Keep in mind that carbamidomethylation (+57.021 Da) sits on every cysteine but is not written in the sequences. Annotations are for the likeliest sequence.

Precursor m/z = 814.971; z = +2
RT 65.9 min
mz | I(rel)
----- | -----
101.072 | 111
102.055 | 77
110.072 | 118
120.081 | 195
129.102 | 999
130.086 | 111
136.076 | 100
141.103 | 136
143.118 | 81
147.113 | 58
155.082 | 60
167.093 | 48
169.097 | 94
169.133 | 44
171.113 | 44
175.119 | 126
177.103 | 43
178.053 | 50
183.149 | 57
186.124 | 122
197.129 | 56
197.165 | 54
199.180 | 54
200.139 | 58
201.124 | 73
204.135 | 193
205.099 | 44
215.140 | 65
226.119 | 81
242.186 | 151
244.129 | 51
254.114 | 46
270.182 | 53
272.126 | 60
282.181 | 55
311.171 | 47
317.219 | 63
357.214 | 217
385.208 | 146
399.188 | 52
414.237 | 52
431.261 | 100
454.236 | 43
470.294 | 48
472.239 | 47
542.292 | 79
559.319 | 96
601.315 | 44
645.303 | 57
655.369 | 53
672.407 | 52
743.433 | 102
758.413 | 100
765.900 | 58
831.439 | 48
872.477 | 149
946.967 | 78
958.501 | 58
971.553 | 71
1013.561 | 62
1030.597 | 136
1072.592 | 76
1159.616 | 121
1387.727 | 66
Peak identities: -
Top candidate: no peptide assigned

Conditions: Species listed for the study: Escherichia coli and Homo sapiens. UV crosslinking of cells, OOPS interface enrichment of RNA-protein complexes, RNase release of proteins, tryptic digestion; nanoLC C18 50 cm, data-dependent top-20 HCD on Q Exactive (HEK293) or Orbitrap Lumos. Sample conditions: strain: HEK-293; material: cells; method: Q Exactive, data-dependent HCD, unlabeled. Digestion: trypsin. Fragmentation was done with HCD.